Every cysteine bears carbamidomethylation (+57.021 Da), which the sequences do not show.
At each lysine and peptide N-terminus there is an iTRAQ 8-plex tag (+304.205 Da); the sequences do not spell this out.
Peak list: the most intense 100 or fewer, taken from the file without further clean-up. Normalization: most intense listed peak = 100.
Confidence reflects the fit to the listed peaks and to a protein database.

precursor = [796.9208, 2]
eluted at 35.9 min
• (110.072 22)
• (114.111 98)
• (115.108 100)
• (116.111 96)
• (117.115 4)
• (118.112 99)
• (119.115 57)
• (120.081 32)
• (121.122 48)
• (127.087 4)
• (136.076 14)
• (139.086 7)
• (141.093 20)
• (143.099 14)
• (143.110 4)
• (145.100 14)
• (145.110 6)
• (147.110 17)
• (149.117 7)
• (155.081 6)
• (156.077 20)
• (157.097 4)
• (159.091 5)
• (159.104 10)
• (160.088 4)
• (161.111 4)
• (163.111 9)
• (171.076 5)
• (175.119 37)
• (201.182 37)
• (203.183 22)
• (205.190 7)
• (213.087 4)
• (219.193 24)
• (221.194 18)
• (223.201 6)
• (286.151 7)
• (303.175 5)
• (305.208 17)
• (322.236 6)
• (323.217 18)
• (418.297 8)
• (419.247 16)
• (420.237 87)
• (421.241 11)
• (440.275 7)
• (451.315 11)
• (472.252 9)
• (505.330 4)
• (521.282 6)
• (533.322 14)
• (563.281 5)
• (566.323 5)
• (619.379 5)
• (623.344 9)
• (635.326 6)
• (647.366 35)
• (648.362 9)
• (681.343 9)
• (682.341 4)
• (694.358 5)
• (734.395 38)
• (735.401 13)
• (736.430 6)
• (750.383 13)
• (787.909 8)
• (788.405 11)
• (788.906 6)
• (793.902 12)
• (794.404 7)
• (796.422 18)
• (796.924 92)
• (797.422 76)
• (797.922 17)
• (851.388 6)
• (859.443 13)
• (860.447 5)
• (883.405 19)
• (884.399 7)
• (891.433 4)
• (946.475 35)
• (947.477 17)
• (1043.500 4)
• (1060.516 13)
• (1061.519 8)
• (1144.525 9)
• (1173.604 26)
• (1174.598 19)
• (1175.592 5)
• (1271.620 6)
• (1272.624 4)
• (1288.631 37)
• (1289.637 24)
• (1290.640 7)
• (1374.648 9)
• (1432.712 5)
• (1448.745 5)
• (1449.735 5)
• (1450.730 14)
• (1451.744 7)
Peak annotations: 175.119: y1, 303.175: y2, 521.282: y4, 635.326: y5, 734.395: y6, 946.475: y8, 1060.516: y9, 1173.604: y10, 420.237: b1, 533.322: b2, 647.366: b3, 859.443: b5, 286.151: y2-NH3, 1043.500: y9-NH3, 505.330: a2, 619.379: a3, 787.909: precursor-H2O++, 788.405: precursor-NH3++, 796.924: precursor++, 114.111: tag reporter, 115.108: tag reporter, 116.111: tag reporter, 117.115: tag reporter, 118.112: tag reporter, 119.115: tag reporter, 121.122: tag reporter, 421.241: b1 iso1, 735.401: y6 iso1, 788.906: precursor-NH3++ iso1, 797.422: precursor++ iso1, 797.922: precursor++ iso2, 860.447: b5 iso1, 947.477: y8 iso1, 1061.519: y9 iso1, 1174.598: y10 iso1, 1175.592: y10 iso2
Interpretation: DLNPDVNAFQR - high, 99%
Molecular formula: C62[13C]7H109N20[15N]O22
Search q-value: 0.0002
Order taken from the database: P4-D5, A8-F9

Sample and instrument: The origin of the sample is Penaeus vannamei. Sample conditions: material: hepatopancreas; treatment: white spot syndrome virus infection; time: 12 h post infection. Digestion of the proteins employed trypsin. The experiment used Q Exactive HF as its mass spectrometer.